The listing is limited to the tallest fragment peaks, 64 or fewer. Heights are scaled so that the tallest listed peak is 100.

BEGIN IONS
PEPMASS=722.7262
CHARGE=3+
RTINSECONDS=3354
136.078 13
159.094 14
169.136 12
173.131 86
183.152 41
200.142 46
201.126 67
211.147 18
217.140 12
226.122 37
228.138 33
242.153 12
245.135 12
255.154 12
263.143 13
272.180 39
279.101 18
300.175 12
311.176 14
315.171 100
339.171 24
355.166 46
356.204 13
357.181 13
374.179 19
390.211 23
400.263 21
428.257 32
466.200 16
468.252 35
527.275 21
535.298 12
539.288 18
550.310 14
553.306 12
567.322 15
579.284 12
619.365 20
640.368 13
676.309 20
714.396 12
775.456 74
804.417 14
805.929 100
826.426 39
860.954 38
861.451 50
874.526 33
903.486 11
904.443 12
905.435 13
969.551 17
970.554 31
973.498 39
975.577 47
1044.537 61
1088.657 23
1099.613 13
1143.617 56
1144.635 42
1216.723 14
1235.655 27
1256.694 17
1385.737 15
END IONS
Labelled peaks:
y3 +TNR 390.211
y4 +H 527.275
y7 +GEL 826.426
y8 +F 973.498
y9 +A 1044.537
y10 +V 1143.617
y11 +I 1256.694
y12 +E 1385.737
y14++ +PQ 805.929
b2 +SL 201.126
b3 +N 315.171
b4 +I 428.257
y15-H2O++ 860.954
y15-NH3++ 861.451
b5-NH3 539.288
a2 173.131
a4 400.263
internal-PQE 355.166
internal-PQEI 468.252
internal-PQEIV 567.322
Sequence: SLNIQPQEIVAFGELHTNR
Confidence in the match: high
PTMs: none | Mass error: +15.6 ppm | Bonds covered: 12 of 18 | Order taken from the database: S1-L2, P6-Q7, G13-L15, T17-R19

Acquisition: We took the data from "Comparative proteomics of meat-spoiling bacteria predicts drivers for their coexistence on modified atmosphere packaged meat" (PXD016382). Experimental condition: material: bacterial cells; medium: meat simulation medium; time: exponential growth phase. The protease here was trypsin. Run on Q Exactive HF-X, fragmented with HCD.